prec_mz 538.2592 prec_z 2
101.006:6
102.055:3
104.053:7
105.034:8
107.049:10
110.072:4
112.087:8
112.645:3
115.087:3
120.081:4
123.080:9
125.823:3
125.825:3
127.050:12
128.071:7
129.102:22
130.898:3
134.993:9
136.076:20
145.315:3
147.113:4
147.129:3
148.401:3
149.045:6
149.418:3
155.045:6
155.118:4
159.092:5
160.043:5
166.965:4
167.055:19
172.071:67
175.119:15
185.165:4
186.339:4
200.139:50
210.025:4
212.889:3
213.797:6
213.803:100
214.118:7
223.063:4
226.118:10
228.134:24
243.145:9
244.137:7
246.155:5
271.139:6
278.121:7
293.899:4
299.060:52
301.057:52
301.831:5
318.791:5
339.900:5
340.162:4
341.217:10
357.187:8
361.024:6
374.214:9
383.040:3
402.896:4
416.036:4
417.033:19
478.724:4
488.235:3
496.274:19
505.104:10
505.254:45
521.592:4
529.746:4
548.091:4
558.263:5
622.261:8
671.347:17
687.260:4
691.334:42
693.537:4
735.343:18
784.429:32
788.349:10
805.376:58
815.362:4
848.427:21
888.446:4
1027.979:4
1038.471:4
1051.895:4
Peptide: GNVNWMQAR
Probability correct: 0.99
Modified residues: none | Chemical formula: C45H70N16O13S | Theoretical neutral mass: 1074.5029 Da | Mass error: +0.9 ppm | Share of listed intensity explained: 29% | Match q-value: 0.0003 | From protein: Ferredoxin-dependent glutamate synthase 1 (gltB, P55037) | Location: 283-291 | Species: Synechocystis sp. | Precursor neutral mass: 1074.504 Da | Stretches of unproven order: G1-N2
Assigned peaks: 172.071 -> b2, 805.376 -> y6, 505.254 -> y4, 691.334 -> y5, 175.119 -> y1, 788.349 -> y6-NH3, 374.214 -> y3, 243.145 -> a3, 112.087 -> immonium R-NH3, 357.187 -> y3-NH3, 104.053 -> immonium M, 155.045 -> b2-NH3, 271.139 -> b3, 246.155 -> y2, 159.092 -> immonium W, 529.746 -> prec-NH3++

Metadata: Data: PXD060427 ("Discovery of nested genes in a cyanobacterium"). Organism: Synechocystis sp. PCC 6803. The sample: strain: PCC 6803; material: cells; genotype: wild type with plasmid pVZ322S expressing Slr1079-3xFLAG; treatment: bait: Slr1079-3xFLAG; time: 24 h after rhamnose induction; medium: CD medium (high-density cultivation); extract: anti-FLAG co-immunoprecipitation eluate. Protein cleavage by trypsin. Instrument: Q Exactive HF. Where isotope peaks gave a fragment's charge, it was converted to its singly charged m/z.